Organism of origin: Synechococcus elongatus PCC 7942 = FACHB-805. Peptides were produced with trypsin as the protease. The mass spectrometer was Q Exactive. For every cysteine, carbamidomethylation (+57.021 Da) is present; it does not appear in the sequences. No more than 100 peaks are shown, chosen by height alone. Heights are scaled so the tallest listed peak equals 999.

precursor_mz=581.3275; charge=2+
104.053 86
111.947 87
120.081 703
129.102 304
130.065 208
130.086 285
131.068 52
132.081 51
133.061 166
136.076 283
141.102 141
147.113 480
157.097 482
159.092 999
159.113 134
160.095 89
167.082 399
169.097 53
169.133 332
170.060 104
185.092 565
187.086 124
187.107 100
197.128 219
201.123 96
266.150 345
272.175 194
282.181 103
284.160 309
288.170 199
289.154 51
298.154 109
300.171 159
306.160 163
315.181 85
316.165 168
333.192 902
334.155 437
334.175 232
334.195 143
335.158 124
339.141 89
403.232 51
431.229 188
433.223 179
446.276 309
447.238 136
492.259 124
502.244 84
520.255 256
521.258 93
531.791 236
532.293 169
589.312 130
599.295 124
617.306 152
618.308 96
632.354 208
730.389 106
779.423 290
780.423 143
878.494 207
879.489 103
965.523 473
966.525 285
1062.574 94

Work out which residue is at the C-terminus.
Lysine (K).

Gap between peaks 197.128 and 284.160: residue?
The spacing comes out at 87.032. That corresponds to serine (S), residue mass 87.032.

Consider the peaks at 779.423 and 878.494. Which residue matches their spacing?
A gap of 99.071 fits valine (V), residue mass 99.068.

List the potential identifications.
VPSVFWIWK [99%]

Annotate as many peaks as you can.
120.081  imm F
129.102  y1-H2O
130.086  y1-NH3
147.113  y1
157.097  PS-CO internal
159.092  imm W
159.113  SV-CO internal
160.095  imm W 13C
167.082  PS-H2O internal
169.097  SV-H2O internal
169.133  a2
185.092  PS internal
187.107  SV internal
197.128  b2
266.150  b3-H2O
272.175  WI-CO internal
284.160  b3
300.171  WI internal
306.160  FW-CO internal
315.181  y2-H2O
316.165  y2-NH3
333.192  y2
334.155  FW internal
334.175  SVF internal
334.195  y2 13C
335.158  FW internal 13C
431.229  PSVF internal
433.223  VFW internal
446.276  y3
447.238  FWI internal
520.255  SVFW internal
521.258  SVFW internal 13C
531.791  y8++
532.293  y8++ 13C
617.306  PSVFW internal
618.308  PSVFW internal 13C
632.354  y4
730.389  PSVFWI internal
779.423  y5
780.423  y5 13C
878.494  y6
965.523  y7
966.525  y7 13C
1062.574  y8

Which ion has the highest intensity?
m/z 159.092 is labelled imm W, which refers to the immonium ion of tryptophan.